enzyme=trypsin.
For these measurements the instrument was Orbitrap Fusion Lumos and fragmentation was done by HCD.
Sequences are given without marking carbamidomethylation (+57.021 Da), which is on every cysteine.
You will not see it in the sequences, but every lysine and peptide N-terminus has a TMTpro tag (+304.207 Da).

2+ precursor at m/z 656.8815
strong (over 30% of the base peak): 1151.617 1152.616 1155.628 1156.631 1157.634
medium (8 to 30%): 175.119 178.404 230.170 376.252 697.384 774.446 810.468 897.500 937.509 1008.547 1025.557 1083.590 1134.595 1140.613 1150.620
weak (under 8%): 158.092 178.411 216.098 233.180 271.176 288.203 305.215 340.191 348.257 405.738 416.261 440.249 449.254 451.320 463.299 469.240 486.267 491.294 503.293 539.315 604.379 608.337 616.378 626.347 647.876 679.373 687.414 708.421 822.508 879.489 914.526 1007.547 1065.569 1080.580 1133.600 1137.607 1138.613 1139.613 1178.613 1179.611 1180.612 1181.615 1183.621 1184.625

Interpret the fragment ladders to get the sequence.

The 2+ precursor ion, m/z 656.8815, has neutral mass 1311.748 Da.

y series, read from the C-terminus, beginning at water plus a proton (19.018):
y1 175.119: +156.101 = R
y2 288.203: +113.084 = L/I
y3 416.261: +128.058 = Q
y4 503.293: +87.032 = S
y5 616.378: +113.085 = L/I
y6 687.414: +71.036 = A
y7 774.446: +87.032 = S
y8 937.509: +163.063 = Y
From the final y ion to the whole peptide (MH+): 375.25 = A with the terminal +304.21

b series | from N-terminus | start H+ (1.007):
b1 376.252: +375.245 = A with the terminal +304.21
b2 539.315: +163.063 = Y
b3 626.347: +87.032 = S
b4 697.384: +71.037 = A
b5 810.468: +113.084 = L/I
b6 897.500: +87.032 = S
b7 1025.557: +128.057 = Q
The gap from the last b ion to the whole peptide (MH+, less water) is 269.19, which corresponds to perhaps L/I + R (order unknown)

The spectrum matches AYSALSQIR, whose calculated mass is 1311.747 Da. These steps cannot tell L from I.

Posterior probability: 99%
Assigned peaks: b4 (697.384); y1 (175.119); y8 (937.509); b5 (810.468); b1 (376.252); y7 (774.446); b6 (897.500); b7 (1025.557); b3 (626.347); parent-H2O++ (647.876); b2 (539.315); y2-NH3 (271.176); b7-H2O (1007.547); cleaved tag (305.215); b6-H2O (879.489); a1 (348.257); y4 (503.293); y6 (687.414); y1-NH3 (158.092); y4-NH3 (486.267); b3-H2O (608.337); y2 (288.203); y5 (616.378); b4-H2O (679.373); y3 (416.261)